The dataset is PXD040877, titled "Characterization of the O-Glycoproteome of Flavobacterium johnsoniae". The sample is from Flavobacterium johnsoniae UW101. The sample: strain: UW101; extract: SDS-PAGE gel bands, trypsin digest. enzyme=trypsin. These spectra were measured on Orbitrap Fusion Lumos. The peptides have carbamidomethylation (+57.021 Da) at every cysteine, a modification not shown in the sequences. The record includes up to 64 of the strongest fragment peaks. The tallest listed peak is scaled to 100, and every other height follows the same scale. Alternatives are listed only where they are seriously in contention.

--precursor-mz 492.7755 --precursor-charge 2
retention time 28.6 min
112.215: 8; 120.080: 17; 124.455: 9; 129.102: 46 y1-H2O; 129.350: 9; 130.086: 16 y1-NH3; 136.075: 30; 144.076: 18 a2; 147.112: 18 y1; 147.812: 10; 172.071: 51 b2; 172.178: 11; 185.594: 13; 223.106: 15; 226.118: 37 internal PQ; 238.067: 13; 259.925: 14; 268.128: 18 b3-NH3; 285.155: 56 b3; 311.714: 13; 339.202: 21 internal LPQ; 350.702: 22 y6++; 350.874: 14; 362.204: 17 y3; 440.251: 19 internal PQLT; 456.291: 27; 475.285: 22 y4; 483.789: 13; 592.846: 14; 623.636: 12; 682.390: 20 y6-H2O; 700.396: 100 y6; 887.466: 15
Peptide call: NGLPQLTNK
Match confidence: 99%
Molecular formula: C42H73N13O14
Calculated monoisotopic mass: 983.5400 Da
Precursor mass error: -3.6 ppm
Bonds covered: 5 of 8
Observed mass: 983.536 Da